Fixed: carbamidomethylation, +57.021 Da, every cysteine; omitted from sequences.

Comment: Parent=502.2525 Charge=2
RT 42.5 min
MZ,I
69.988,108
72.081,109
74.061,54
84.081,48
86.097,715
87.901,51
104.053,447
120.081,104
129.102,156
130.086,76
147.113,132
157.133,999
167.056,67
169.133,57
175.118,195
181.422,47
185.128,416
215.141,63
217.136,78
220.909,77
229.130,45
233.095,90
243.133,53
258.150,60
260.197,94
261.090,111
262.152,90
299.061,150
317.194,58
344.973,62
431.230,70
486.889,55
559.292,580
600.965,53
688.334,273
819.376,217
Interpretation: ALMEGANAAR
How sure: 0.99
Could also be: none found
Formula: C40H70N14O14S
Error: -1.2 ppm
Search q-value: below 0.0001
Taxon: Streptococcus pneumoniae
Neutral mass: 1002.490 Da
Stretches of unproven order: A1-L2, G5-A6
Fragment annotation:
| m/z | ion |
|---|---|
| 86.10 | immonium L/I |
| 104.05 | immonium M |
| 157.13 | a2 |
| 175.12 | y1 |
| 185.13 | b2 |
| 229.13 | y2-NH3 |
| 233.10 | internal ME-CO |
| 261.09 | internal ME |
| 317.19 | y3 |
| 431.23 | y4 |
| 559.29 | y6 |
| 688.33 | y7 |
| 819.38 | y8 |

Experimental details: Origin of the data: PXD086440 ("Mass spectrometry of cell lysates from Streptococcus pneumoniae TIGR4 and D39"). Organisms in this study: Streptococcus pneumoniae TIGR4 and Streptococcus pneumoniae D39. The enzyme used for digestion was trypsin. For these measurements the instrument was Q Exactive HF.